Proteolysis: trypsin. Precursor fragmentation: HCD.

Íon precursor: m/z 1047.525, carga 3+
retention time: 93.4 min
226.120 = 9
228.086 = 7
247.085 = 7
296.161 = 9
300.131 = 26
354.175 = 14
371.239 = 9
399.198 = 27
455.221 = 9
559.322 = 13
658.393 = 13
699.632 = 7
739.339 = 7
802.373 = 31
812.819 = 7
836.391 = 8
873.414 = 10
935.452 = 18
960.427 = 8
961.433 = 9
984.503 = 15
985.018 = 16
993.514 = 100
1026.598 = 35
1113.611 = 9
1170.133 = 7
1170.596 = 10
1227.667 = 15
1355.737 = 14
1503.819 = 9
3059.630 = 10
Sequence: (+57.02)-NQVSSQTPQQPPTSTFQNSPSALVSTPVR
Reliability: possible, 40%
Neutral mass: 3139.553 Da
Fragment matches:
226.12: internal PQ
296.16: internal PPT
300.13: b2
354.18: internal PQQ
371.24: y3
399.20: b3
559.32: y5
658.39: y6
802.37: b7
984.50: y19-H2O^2
985.02: y19-NH3^2
993.51: y19^2
1026.60: y10
1113.61: y11
1227.67: y12
1355.74: y13